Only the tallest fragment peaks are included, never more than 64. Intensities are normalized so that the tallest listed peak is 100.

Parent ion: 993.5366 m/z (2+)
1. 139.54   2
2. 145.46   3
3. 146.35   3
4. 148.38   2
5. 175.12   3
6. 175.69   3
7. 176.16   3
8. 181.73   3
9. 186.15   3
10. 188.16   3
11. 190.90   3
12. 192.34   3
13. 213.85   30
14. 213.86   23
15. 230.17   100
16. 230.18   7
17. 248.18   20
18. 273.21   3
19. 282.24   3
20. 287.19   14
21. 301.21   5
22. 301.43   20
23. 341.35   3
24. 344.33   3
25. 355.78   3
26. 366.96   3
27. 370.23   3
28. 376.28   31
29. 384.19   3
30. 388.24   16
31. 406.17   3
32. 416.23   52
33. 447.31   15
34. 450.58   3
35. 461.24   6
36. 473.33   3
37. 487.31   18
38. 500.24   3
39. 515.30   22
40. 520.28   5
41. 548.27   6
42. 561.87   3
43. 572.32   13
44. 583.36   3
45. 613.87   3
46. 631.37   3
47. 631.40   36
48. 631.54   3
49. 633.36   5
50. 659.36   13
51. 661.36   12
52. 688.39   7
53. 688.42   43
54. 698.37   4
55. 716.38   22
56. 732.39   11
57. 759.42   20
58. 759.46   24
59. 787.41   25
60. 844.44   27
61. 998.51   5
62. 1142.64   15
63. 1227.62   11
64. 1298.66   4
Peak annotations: 230.17 is cleaved tag; 416.23 is b2; 688.42 is y5; 631.40 is y4; 376.28 is y1; 844.44 is b8; 787.41 is b7; 759.46 is y6; 716.38 is b6; 515.30 is b3; 759.42 is a7; 487.31 is a3; 388.24 is a2; 447.31 is y2; 1142.64 is y10; 287.19 is b1; 572.32 is b4; 659.36 is b5; 1227.62 is b12; 688.39 is a6; 998.51 is b10; 1298.66 is b13; 698.37 is b6-H2O; 384.19 is internal PGTQ
Potential peptides:
* (+229.16)-GEVGSGAGPGTQAGPSAK(+229.16) | very high
Modifications: a TMT 6/10/11-plex tag on the N-terminus and a TMT 6/10/11-plex tag on K18; Calculated mass: 1985.0584 Da; Matched intensity: 70%; Backbone bonds with an ion: 14 of 17; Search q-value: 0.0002; From protein: Ubiquitin carboxyl-terminal hydrolase 19 (Usp19, Q3UJD6); Position in protein: 189-206; Species: Mus musculus; Order taken from the database: P9-G10, T11-Q12, P15-S16

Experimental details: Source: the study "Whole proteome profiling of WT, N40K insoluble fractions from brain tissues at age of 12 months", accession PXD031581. Organism: Mus musculus. For digestion, trypsin was used. MS2 spectra: HCD, acquired on Q Exactive HF.